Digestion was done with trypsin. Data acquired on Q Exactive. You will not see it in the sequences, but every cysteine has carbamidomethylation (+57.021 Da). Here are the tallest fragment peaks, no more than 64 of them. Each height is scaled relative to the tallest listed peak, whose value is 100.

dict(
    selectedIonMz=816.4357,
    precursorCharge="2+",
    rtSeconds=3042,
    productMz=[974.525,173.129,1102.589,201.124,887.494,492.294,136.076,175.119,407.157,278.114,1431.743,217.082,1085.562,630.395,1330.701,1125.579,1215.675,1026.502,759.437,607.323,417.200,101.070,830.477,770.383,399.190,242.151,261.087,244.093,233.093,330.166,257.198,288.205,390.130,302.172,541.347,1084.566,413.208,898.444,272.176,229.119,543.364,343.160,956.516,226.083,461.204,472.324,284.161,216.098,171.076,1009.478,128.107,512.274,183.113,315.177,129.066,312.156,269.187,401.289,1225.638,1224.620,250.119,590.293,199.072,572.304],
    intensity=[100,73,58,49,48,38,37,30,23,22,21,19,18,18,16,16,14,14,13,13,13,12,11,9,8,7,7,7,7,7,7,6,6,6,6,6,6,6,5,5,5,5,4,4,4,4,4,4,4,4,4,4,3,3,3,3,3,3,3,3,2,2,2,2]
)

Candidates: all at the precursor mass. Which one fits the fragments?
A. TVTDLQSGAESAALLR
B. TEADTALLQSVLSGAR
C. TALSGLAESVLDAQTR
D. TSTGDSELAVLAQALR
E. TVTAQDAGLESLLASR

A.

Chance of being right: 99%
Peak labels:
m/z 175.12: y1
m/z 288.21: y2
m/z 401.29: y3
m/z 472.32: y4
m/z 543.36: y5
m/z 630.40: y6
m/z 759.44: y7
m/z 830.48: y8
m/z 887.49: y9
m/z 974.53: y10
m/z 1102.59: y11
m/z 1215.68: y12
m/z 1330.70: y13
m/z 1431.74: y14
m/z 201.12: b2
m/z 302.17: b3
m/z 417.20: b4
m/z 956.52: y10-H2O
m/z 1085.56: y11-NH3
m/z 183.11: b2-H2O
m/z 284.16: b3-H2O
m/z 399.19: b4-H2O
m/z 512.27: b5-H2O
m/z 173.13: a2
m/z 129.07: internal GA
m/z 199.07: internal TD-H2O
m/z 216.10: internal QS
m/z 217.08: internal TD
m/z 229.12: internal DL
m/z 242.15: internal LQ
m/z 312.16: internal TDL-H2O
m/z 330.17: internal TDL
m/z 101.07: Q immonium